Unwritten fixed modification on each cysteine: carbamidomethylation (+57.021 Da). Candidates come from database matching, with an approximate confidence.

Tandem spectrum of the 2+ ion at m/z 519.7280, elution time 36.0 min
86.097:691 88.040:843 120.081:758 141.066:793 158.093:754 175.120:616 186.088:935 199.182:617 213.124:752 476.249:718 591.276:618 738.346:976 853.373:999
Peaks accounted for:
y1	175.120
y4	476.249
y5	591.276
y6	738.346
y7	853.373
b2	186.088
a2	158.093
imm. D	88.040
imm. F	120.081
Candidate sequences:
1. NADFDVSDR (confidence 0.99)
PTMs: none
Formula: C42H63N13O18
Calculated monoisotopic mass: 1037.4414 Da
Precursor mass error: +0.0 ppm
Intensity explained: 72%
Bonds covered: 5 of 8
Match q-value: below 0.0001
Protein: Isoleucine--tRNA ligase (ileS, A0ACD4BAE7)
Order not shown by the fragments: N1-A2, V6-D8

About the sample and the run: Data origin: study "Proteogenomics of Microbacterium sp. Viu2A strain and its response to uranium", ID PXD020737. The biological material was derived from Microbacterium sp. Sample details: strain: Viu2A. Enzyme used for proteolysis: trypsin. The experiment used Q Exactive HF as its mass spectrometer.